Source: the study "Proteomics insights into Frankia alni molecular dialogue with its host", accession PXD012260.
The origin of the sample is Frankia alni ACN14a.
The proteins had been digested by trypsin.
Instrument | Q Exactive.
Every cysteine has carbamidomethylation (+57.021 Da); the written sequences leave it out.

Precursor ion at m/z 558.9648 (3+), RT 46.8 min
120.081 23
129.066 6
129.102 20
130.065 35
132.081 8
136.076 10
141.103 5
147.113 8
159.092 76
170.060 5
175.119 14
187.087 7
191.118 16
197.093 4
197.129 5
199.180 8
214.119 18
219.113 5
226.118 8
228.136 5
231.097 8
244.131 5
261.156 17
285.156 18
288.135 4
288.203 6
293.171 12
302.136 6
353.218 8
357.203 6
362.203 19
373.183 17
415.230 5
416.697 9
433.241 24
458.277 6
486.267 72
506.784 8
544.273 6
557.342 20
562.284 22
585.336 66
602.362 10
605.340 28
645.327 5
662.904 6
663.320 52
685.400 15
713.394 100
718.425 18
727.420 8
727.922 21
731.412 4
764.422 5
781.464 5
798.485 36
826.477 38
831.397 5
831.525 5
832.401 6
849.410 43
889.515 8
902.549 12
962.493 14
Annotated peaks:
* 147.113 = y1 +K
* 261.156 = y2 +N
* 362.203 = y3 +T
* 433.241 = y4 +A
* 562.284 = y5 +E
* 849.410 = y7 +WT
* 962.493 = y8 +I
* 373.183 = b3 +RSE
* 486.267 = b4 +L
* 585.336 = b5 +V
* 293.171 = b5 2+
* 713.394 = b6 +Q
* 357.203 = b6 2+
* 826.477 = b7 +I
* 506.784 = b8 2+ +W
* 129.102 = y1-H2O
* 244.131 = y2-NH3
* 415.230 = y4-H2O
* 544.273 = y5-H2O
* 645.327 = y6-H2O
* 831.397 = y7-H2O
* 416.697 = y7-NH3 2+
* 557.342 = a5
* 685.400 = a6
* 798.485 = a7
* 228.136 = VQ internal
* 231.097 = TE internal
* 288.135 = WT internal
* 302.136 = TEA internal
* 159.092 = W immonium
Ranked matches:
  RSELVQIWTEATNK [very strong, 99%]
Modified residues: none
Precursor error: -0.7 ppm
Bond coverage: 11 of 13
Protein match: DNA-directed RNA polymerase subunit beta' (rpoC, Q0RRS9)
Protein positions: 757-770
Precursor neutral mass: 1673.873 Da